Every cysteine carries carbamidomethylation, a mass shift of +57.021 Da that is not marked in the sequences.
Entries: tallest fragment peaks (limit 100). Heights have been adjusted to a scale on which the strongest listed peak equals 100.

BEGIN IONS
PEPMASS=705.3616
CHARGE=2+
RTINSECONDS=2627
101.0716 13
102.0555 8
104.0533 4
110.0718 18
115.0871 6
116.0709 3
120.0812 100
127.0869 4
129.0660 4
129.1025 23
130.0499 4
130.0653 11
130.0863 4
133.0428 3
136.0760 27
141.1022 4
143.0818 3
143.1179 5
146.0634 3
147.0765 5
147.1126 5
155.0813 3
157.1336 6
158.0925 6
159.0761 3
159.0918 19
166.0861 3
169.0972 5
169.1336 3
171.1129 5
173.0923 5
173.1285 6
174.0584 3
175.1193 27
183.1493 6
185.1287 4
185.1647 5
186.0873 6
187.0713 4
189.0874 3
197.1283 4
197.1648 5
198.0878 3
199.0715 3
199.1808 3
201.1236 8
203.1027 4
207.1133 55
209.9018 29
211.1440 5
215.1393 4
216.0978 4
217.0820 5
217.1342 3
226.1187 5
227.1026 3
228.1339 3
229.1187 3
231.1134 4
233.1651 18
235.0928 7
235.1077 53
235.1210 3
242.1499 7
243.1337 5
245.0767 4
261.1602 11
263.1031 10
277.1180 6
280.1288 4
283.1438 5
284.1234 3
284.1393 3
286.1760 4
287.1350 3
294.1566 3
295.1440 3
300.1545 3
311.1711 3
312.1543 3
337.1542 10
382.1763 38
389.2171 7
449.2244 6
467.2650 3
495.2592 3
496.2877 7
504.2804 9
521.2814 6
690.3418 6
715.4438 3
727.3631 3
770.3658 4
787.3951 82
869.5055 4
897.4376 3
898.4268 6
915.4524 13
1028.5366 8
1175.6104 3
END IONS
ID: SFFLQPGESLER
Est. probability: 0.90
Close rivals: nothing close
Share of listed intensity explained: 60%; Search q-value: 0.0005; Neutral mass: 1408.709 Da; Order taken from the database: S1-F2, G7-E8, S9-E11
Peak labels: imm F (120.0812), y7 (787.3951), a2 (207.1133), b2 (235.1077), b3 (382.1763), y1 (175.1193), int(FL-CO) (233.1651), y8 (915.4524), imm Q (101.0716), int(FL) (261.1602), y4 (504.2804), imm E (102.0555), int(SL) (201.1236), y9 (1028.5366), int(FLQ) (389.2171), int(LQ) (242.1499), int(SL-CO) (173.1285), y8-NH3 (898.4268), y1-NH3 (158.0925), y8-H2O^2 (449.2244), y6 (690.3418), int(ES) (217.0820), int(LE) (243.1337), int(QP) (226.1187), y7-NH3 (770.3658), int(GE) (187.0713), int(LE-CO) (215.1393), int(PG-CO) (127.0869), y8-H2O (897.4376), int(ES-H2O) (199.0715), int(FF) (295.1440), y2-NH3 (287.1350), int(PG) (155.0813), int(ES-CO) (189.0874), y10 (1175.6104), int(PGE) (284.1234), a4 (467.2650), b4 (495.2592), int(GE-CO) (159.0761)

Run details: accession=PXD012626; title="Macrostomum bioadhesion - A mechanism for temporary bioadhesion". The biological material was derived from Macrostomum lignano. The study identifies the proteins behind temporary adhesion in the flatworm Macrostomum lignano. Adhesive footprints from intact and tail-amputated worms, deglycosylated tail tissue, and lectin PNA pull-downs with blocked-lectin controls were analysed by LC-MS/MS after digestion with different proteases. Experimental condition: strain: DV1. Enzyme used for proteolysis: trypsin. Mass spectrometer Q Exactive, fragmentation HCD.